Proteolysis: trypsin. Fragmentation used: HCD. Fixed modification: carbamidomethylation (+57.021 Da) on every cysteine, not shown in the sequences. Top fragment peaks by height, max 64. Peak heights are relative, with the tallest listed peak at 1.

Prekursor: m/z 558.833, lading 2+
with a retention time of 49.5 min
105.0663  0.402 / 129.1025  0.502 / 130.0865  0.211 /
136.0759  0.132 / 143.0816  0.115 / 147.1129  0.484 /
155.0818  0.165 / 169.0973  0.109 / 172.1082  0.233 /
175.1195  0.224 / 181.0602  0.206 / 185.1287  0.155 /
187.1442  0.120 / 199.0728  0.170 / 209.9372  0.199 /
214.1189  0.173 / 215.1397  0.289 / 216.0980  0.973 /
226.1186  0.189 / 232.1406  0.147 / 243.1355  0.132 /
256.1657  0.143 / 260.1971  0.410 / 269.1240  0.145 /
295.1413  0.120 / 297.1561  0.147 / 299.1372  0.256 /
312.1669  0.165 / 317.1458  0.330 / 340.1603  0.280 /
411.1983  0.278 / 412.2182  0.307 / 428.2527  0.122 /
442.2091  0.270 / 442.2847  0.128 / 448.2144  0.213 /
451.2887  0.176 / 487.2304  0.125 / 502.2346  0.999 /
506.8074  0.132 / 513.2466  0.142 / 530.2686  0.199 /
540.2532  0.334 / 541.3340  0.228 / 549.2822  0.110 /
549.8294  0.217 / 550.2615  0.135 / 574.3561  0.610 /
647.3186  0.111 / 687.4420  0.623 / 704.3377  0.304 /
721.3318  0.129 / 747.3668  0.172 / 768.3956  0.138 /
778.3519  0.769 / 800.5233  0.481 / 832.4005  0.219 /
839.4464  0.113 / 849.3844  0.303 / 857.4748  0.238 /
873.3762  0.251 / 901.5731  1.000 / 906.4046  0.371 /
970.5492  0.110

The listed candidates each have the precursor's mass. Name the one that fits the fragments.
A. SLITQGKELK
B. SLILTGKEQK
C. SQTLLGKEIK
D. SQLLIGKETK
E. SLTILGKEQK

Chosen: C (SQTLLGKEIK).

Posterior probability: 99%
Fragment ions: y1 +K 147.1129; y2 +I 260.1971; y5 +GKE 574.3561; y6 +L 687.4420; y7 +L 800.5233; y8 +T 901.5731; y8++ 451.2887; b2 +SQ 216.0980; b3 +T 317.1458; b8 857.4748; b9 +I 970.5492; y1-H2O 129.1025; y1-NH3 130.0865; y8-H2O++ 442.2847; y9-NH3++ 506.8074; b2-NH3 199.0728; b3-H2O 299.1372; b4-H2O 412.2182; precursor-H2O++ 549.8294; TL-CO internal 187.1442; TL internal 215.1397; EI internal 243.1355; LGKE internal 428.2527